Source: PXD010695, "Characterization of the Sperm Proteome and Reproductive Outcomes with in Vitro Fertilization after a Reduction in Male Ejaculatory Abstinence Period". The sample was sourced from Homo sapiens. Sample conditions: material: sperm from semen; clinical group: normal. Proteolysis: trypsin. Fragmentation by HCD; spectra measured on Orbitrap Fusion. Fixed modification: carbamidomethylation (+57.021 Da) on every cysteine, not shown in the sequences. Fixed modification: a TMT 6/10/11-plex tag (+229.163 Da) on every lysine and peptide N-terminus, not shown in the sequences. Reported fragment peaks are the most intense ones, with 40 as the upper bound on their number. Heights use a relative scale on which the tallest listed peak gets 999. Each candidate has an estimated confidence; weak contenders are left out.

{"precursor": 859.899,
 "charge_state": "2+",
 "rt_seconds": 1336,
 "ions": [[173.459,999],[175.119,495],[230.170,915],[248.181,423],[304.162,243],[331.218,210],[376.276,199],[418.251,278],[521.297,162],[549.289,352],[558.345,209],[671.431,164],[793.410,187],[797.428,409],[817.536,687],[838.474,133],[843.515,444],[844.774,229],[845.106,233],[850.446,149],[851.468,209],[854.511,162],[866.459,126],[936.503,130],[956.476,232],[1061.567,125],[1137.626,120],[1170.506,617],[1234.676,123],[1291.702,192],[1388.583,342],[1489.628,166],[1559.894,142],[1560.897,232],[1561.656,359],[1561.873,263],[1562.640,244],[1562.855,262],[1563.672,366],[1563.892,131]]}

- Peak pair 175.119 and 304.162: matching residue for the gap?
  The spacing comes out at 129.043. That corresponds to glutamate (E), residue mass 129.043.

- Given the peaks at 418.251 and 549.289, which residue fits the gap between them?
  The observed gap, 131.038, agrees with the residue mass of methionine (M), 131.040.

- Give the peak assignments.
  - 175.119: y1+
- 304.162: y2+
- 1170.506: y9+
- 1388.583: y11+
- 331.218: b1+
- 418.251: b2+
- 549.289: b3+
- 793.410: b5+
- 956.476: b6+
- 521.297: a3+
- 230.170: whole tag

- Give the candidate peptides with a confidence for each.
  TSMPFYNSEEER (confidence 99%)

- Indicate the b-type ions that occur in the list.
  b1, b2, b3, b5 and b6.

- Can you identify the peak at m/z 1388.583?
  At m/z 1388.583: y11+, corresponding to the last 11 residues (SMPFYNSEEER), charge 1+.

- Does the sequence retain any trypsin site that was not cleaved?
  No.

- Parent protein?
  Zinc finger MYND domain-containing protein 12 (ZMYND12, Q9H0C1), residues 62 to 73.